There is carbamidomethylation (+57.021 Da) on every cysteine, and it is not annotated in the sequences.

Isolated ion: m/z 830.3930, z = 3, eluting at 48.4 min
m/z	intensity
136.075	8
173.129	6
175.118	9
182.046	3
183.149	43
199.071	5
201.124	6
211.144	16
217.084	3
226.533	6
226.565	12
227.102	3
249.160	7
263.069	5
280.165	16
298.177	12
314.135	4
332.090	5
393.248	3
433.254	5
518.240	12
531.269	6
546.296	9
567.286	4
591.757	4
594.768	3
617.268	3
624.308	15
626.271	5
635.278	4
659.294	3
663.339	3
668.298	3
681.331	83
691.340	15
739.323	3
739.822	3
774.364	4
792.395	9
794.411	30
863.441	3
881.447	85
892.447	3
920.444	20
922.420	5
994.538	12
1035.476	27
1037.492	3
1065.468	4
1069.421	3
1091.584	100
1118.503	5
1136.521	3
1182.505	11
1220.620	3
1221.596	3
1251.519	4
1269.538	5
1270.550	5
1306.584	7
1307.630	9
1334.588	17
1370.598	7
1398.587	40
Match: IYREETQDM[Oxidation]SEPISIGGGTYAR, probability 0.99
Formula: C105H165N29O39S | Calculated mass: 2488.1540 Da | Mass error: +1.3 ppm | Share of listed intensity explained: 87% | Bonds covered: 15 of 21 | From protein: Dipeptidase, putative (Ferpe_1227, H9UCS2) | Protein's organism: Fervidobacterium pennivorans | Observed mass: 2488.157 Da | Stretches of unproven order: I1-R3, G18-A21
Assignments:
  136.075 immonium Y
  173.129 int IS-CO
  175.118 y1
  183.149 int PI-CO
  201.124 int IS
  211.144 int PI
  227.102 int EP
  249.160 a2
  263.069 int DM[Oxidation]
  280.165 int PIS-H2O
  298.177 int PIS
  314.135 int SEP
  433.254 b3
  518.240 b8++
  546.296 y11++
  567.286 y5
  591.757 b9++
  624.308 y6
  626.271 b10-H2O++
  635.278 b10++
  681.331 y7
  691.340 b5
  739.323 b12-H2O++
  739.822 b12-H2O++ M+1
  792.395 b6
  794.411 y8
  863.441 y9-H2O
  881.447 y9
  892.447 a7
  920.444 b7
  994.538 y10
  1035.476 b8
  1091.584 y11
  1118.503 b9-CH4SO
  1182.505 b9
  1220.620 y12
  1251.519 b10-H2O
  1269.538 b10
  1270.550 b10 M+1
  1334.588 b11-CH4SO
  1398.587 b11

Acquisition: Material from Fervidobacterium pennivorans DSM 9078 was analysed. Recorded for this sample: strain: DSM 9078; genome: CP003260. Peptides were produced with trypsin as the protease. Spectra from Orbitrap Exploris 480.